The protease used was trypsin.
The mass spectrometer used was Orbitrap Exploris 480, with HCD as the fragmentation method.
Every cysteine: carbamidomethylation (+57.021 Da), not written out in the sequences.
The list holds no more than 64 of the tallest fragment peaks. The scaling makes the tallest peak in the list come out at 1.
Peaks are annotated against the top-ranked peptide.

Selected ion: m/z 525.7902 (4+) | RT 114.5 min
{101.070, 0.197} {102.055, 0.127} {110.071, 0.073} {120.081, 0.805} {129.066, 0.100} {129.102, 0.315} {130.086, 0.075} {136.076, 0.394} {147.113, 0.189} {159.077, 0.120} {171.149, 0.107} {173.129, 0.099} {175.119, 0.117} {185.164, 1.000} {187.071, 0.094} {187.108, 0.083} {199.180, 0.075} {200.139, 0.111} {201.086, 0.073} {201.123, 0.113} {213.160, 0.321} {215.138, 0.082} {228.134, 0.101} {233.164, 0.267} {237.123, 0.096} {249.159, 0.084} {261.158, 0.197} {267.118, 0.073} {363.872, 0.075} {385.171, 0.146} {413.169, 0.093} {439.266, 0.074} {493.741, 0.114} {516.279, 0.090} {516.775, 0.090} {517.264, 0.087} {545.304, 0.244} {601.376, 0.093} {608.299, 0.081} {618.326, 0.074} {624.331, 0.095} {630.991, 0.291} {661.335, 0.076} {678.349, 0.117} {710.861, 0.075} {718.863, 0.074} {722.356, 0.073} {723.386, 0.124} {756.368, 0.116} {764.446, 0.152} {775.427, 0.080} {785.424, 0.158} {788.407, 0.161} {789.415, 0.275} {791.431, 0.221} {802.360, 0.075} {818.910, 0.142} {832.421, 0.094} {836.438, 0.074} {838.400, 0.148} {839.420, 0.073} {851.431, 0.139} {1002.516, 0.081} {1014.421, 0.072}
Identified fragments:
a2: 185.164
imm F: 120.081
b2: 213.160
y1-H2O: 129.102
imm Q: 101.070
y1: 147.113
y7: 788.407
y13^2: 723.386
y9: 1002.516
y1-NH3: 130.086
imm H: 110.071
Peptide call: VLGNGTLTTKLDVQAHAFSK
ID confidence: 0.90
Mods: none; Elemental formula: C93H154N26O29; Mass error: -2.8 ppm; Share of listed intensity explained: 34%; Backbone bonds with an ion: 5 of 19; Protein match: Large ribosomal subunit protein uL15 (rplO, A0A139L2T5); Position in protein: 113-132; Organism: Bacteroides intestinalis